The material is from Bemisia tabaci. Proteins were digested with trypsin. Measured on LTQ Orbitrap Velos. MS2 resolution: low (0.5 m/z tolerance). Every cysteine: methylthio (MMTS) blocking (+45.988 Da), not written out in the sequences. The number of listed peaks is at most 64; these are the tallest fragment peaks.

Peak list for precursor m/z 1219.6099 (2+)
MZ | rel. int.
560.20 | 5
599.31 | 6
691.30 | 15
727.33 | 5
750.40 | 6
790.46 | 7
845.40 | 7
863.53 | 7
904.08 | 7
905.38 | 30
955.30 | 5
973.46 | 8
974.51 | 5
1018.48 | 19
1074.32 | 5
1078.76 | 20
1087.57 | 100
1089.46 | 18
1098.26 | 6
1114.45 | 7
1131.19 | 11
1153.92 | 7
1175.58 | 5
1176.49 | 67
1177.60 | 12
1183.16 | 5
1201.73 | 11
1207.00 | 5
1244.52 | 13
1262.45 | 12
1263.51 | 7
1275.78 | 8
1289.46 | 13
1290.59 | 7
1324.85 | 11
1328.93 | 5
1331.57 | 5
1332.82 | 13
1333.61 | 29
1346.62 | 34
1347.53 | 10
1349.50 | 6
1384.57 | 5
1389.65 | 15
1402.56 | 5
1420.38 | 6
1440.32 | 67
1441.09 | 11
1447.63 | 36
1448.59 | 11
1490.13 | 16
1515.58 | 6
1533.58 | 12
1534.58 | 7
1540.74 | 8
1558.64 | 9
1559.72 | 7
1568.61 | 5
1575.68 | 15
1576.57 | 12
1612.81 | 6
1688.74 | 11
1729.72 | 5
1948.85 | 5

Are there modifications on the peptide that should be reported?
No, none.

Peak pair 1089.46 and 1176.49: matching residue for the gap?
Gap 87.03: serine (S), residue mass 87.03.

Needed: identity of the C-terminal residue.
R = arginine.

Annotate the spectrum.
560.20 y5, 691.30 y6, 790.46 y7, 905.38 y8, 1018.48 y9, 1089.46 y10, 1176.49 y11, 1289.46 y12, 1346.62 y13, 1447.63 y14, 1575.68 y15, 1688.74 y16, 1948.85 y18, 1087.57 y20^2, 750.40 b6, 1262.45 b11, 1349.50 b12, 1533.58 b14, 1558.64 y15-17, 973.46 b8-18, 1074.32 b9-18, 1244.52 b11-18, 1331.57 b12-18, 1402.56 b13-18, 1515.58 b14-18, 1729.72 b16-18, 974.51 b8-18+i, 1177.60 y11+i, 1263.51 b11+i, 1290.59 y12+i, 1347.53 y13+i, 1448.59 y14+i, 1534.58 b14+i, 1559.72 y15-17+i, 1576.57 y15+i

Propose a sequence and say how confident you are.
  TYPQEMIQTGISAIDVMNSIAR, 0.99

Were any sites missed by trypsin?
The peptide contains none.